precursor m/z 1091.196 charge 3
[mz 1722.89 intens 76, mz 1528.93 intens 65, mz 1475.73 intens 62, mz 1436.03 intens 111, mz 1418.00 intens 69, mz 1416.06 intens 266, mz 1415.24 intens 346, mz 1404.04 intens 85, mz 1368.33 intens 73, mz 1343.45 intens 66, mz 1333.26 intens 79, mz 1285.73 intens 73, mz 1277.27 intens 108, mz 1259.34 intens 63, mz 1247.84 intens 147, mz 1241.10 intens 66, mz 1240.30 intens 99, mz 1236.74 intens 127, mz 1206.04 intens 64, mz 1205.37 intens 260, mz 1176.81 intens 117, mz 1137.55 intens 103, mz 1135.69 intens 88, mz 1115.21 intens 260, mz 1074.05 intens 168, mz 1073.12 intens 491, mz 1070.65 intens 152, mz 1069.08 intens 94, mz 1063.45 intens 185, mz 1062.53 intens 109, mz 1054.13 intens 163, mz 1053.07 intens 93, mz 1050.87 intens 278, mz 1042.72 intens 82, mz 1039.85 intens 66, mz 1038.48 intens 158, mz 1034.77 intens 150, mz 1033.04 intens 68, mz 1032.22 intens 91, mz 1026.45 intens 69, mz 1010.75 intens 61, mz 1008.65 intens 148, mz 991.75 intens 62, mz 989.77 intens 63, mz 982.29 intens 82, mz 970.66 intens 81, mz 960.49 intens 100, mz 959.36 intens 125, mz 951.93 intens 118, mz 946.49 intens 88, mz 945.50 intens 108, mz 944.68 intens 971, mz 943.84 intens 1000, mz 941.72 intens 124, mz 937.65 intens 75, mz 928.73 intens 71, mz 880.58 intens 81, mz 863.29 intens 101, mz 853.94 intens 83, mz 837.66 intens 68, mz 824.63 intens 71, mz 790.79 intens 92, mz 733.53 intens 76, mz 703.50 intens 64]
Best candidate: EFMEALAAGADVSMIGQFGVGFYSAYLVAEK
Confidence: strong, 90%
Molecular formula: C150H223N33O45S2
Monoisotopic mass: 3270.5617 Da
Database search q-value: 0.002
Observed mass: 3270.566 Da
Order not shown by the fragments: E1-E4, A5-A8, A10-V20, G21-F22, A25-K31
Fragment assignments: 880.58 is y8+; 1247.84 is y11+; 1176.81 is y22++; 1368.33 is y27++; 863.29 is b8+; 1115.21 is b22++; 1240.30 is b24++; 1026.45 is y9-NH3+; 1205.37 is y23++ or b12+

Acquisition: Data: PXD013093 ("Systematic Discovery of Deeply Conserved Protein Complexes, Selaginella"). Species: Selaginella moellendorffii. Conditions of this sample: run type: fraction series; material: green tissue; extract: native protein extract, size exclusion chromatography; fraction: SEC fraction 06. The sample was digested using trypsin. The measurements were made on Orbitrap Fusion Lumos. The fragment scans are low resolution (about ±0.5 m/z).